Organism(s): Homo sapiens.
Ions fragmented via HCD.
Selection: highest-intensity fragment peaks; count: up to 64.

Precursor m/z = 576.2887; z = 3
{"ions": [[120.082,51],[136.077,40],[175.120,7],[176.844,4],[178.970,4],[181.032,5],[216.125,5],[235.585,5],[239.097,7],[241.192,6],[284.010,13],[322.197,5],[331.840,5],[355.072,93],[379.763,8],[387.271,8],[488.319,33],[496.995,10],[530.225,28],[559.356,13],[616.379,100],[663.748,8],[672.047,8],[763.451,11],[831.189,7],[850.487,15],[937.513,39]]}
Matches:
1) VSDNNPYSSFGATLVR, confident, 99%
PTMs: none
Formula: C75H115N21O26
Share of listed intensity explained: 64%
Species: Homo sapiens
What each peak is:
- 120.082: immonium F
- 136.077: immonium Y
- 175.120: y1+
- 387.271: y3+
- 488.319: y4+
- 530.225: b5+
- 559.356: y5+
- 616.379: y6+
- 763.451: y7+
- 850.487: y8+
- 937.513: y9+